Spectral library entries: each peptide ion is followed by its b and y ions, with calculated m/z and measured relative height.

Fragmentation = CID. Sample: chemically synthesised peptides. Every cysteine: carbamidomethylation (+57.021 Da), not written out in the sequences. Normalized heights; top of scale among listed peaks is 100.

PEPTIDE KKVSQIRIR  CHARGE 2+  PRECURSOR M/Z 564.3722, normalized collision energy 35
175.119 36 y1
222.152 10 b4++
257.197 10 b2
279.198 3 y4++
286.182 7 b5++
288.203 93 y2
343.227 5 y5++
356.266 16 b3
420.774 7 b7++
436.277 30 y7++
443.298 34 b4
444.304 17 y3
477.316 27 b8++
500.325 100 y8++
557.388 60 y4
571.356 7 b5
684.440 14 b6
685.447 38 y5
772.479 32 y6
840.541 28 b7
871.547 26 y7
953.625 39 b8
999.642 52 y8

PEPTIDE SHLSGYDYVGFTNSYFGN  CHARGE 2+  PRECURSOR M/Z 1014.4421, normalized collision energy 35
337.151 4 y3
338.182 10 b3
540.243 5 b10++
587.246 18 y5
613.777 18 b11++
645.299 6 b6
701.289 29 y6
760.326 49 b7
802.337 50 y7
846.370 9 b15++
919.905 94 b16++
923.389 68 b8
948.415 93 b17++
949.405 37 y8
1006.427 50 y9
1022.458 100 b9
1079.479 46 b10
1105.495 38 y10
1226.548 76 b11
1268.558 22 y11
1327.595 48 b12
1383.585 4 y12
1441.638 26 b13
1528.670 23 b14
1546.649 14 y13
1691.734 32 b15

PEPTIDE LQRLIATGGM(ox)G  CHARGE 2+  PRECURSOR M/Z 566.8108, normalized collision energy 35
223.075 7 y2
242.150 3 b2
280.096 5 y3
337.118 22 y4
348.232 1 b6++
398.251 9 b3
427.266 1 b8++
438.165 43 y5
446.239 1 y9++
455.777 5 b9++
509.202 70 y6
510.269 13 y10++
511.335 15 b4
529.295 33 b10++
622.286 9 y7
624.419 100 b5
695.456 60 b6
735.371 8 y8
796.504 52 b7
853.525 11 b8
891.472 13 y9
910.547 11 b9
1019.530 1 y10

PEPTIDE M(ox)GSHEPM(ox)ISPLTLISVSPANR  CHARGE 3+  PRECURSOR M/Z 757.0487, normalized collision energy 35
229.130 1 y4++
272.646 2 y5++
289.162 1 y2
292.096 1 b3
322.180 1 y6++
328.129 1 b6++
360.199 1 y3
365.696 1 y7++
401.647 1 b7++
422.238 1 y8++
429.155 1 b4
457.252 100 y4
458.189 14 b8++
501.705 2 b9++
529.304 1 y10++
544.284 100 y5
550.231 2 b10++
558.198 1 b5
585.846 1 y11++
606.773 4 b11++
634.372 7 y12++
643.352 45 y6
655.250 2 b6
657.297 17 b12++
677.888 2 y13++
713.839 33 b13++
730.384 56 y7
734.430 10 y14++
770.381 33 b14++
802.286 1 b7
813.897 56 b15++
843.468 35 y8
856.474 4 y16++
863.431 42 b16++
915.370 4 b8
920.995 1 y17++
955.474 2 b18++
956.552 5 y9
990.992 2 b19++
1002.402 10 b9
1048.014 2 b20++
1057.600 4 y10
1061.552 1 y20++
1099.455 1 b10
1170.684 1 y11
1212.539 2 b11
1267.737 2 y12
1313.586 1 b12
1354.769 1 y13
1426.671 1 b13
1467.853 1 y14
1626.787 1 b15

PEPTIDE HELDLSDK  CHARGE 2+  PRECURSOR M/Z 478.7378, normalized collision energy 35
147.113 6 y1
262.140 8 y2
267.109 54 b2
289.145 1 y5++
304.656 1 b5++
348.172 1 b6++
349.172 11 y3
380.193 6 b3
410.208 1 y7++
462.256 92 y4
495.220 79 b4
577.283 14 y5
608.304 12 b5
690.367 100 y6
695.336 11 b6
810.363 40 b7
819.409 69 y7

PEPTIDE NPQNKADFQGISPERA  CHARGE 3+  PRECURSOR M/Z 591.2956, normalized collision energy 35
188.103 1 y3++
212.103 2 b2
236.629 5 y4++
246.156 3 y2
280.145 5 y5++
327.172 3 b6++
340.162 3 b3
365.198 6 y7++
375.199 4 y3
384.685 3 b7++
429.227 24 y8++
454.204 9 b4
458.220 6 b8++
472.251 52 y4
522.249 36 b9++
550.760 27 b10++
559.283 100 y5
560.275 43 y10++
582.299 55 b5
607.302 28 b11++
650.818 30 b12++
653.337 8 b6
659.841 8 y12++
672.367 25 y6
699.344 5 b13++
716.863 21 y13++
729.389 66 y7
763.865 25 b14++
768.363 12 b7
780.892 7 y14++
829.418 4 y15++
841.916 13 b15++
857.448 6 y8
915.432 7 b8
1004.516 2 y9
1043.490 3 b9
1100.512 3 b10
1119.543 1 y10
1213.596 1 b11

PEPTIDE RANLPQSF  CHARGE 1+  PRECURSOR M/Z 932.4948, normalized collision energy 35
342.188 32 b3
381.177 1 y3
455.272 37 b4
478.230 83 y4
552.325 6 b5
591.314 15 y5
680.384 50 b6
705.357 6 y6
767.416 100 b7
776.394 8 y7

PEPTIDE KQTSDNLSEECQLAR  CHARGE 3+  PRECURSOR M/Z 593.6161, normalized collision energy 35
175.119 10 y1
223.124 1 b4++
244.153 2 y4++
246.156 43 y2
257.161 1 b2
324.168 9 y5++
337.659 2 b6++
358.208 3 b3
359.240 27 y3
388.690 8 y6++
394.201 15 b7++
437.717 29 b8++
445.241 2 b4
453.211 12 y7++
487.299 35 y4
496.727 46 y8++
502.238 13 b9++
553.269 15 y9++
560.267 8 b5
566.759 37 b10++
610.290 3 y10++
646.775 15 b11++
647.329 70 y5
667.804 2 y11++
674.310 26 b6
710.804 33 b12++
711.320 33 y12++
761.844 4 y13++
767.346 100 b13++
776.372 50 y6
787.394 42 b7
802.865 91 b14++
825.873 7 y14++
874.427 17 b8
905.415 32 y7
992.447 24 y8
1003.469 10 b9
1105.531 1 y9
1132.512 4 b10
1219.574 1 y10
1292.542 2 b11
1420.601 1 b12

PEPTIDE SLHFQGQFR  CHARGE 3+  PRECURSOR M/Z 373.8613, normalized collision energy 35
161.597 3 y2++
175.119 7 y1
201.123 11 b2
225.627 7 y3++
243.129 2 b4++
254.137 14 y4++
307.158 32 b5++
318.167 15 y5++
322.187 100 y2
335.669 21 b6++
338.182 13 b3
391.701 17 y6++
399.698 13 b7++
450.246 35 y3
460.230 44 y7++
473.233 2 b8++
485.251 5 b4
507.267 79 y4
516.772 11 y8++
613.309 12 b5
635.326 2 y5
670.331 7 b6
782.394 1 y6
798.389 1 b7

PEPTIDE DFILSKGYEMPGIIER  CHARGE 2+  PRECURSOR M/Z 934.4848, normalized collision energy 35
263.103 1 b2
304.162 1 y2
376.187 9 b3
417.246 5 y3
489.271 4 b4
527.266 1 b9++
530.330 11 y4
554.279 1 y9++
576.303 7 b5
587.351 3 y5
641.313 1 b11++
646.837 6 y11++
669.824 18 b12++
684.404 29 y6
690.353 11 y12++
704.398 3 b6
726.366 1 b13++
746.895 8 y13++
761.419 6 b7
782.908 3 b14++
803.437 13 y14++
815.444 21 y7
876.971 21 y15++
944.487 13 y8
1053.525 6 b9
1107.550 17 y9
1164.572 77 y10
1184.566 8 b10
1281.618 1 b11
1292.667 12 y11
1338.640 100 b12
1379.699 15 y12
1451.724 4 b13
1492.783 5 y13
1564.808 3 b14
1605.867 1 y14
1693.851 5 b15
1752.935 1 y15

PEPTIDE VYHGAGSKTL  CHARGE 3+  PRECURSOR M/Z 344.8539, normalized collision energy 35
132.102 1 y1
181.126 1 y3++
200.603 1 b3++
224.642 1 y4++
229.113 1 b4++
233.150 4 y2
253.153 2 y5++
263.139 1 b2
264.632 2 b5++
288.671 1 y6++
293.143 1 b6++
317.182 1 y7++
336.659 1 b7++
361.245 1 y3
385.711 6 y8++
400.198 6 b3
400.706 6 b8++
448.277 2 y4
451.230 6 b9++
457.219 1 b4
467.243 100 y9++
505.298 11 y5
528.257 2 b5
576.335 1 y6
585.278 1 b6
633.357 5 y7
672.310 1 b7
770.416 1 y8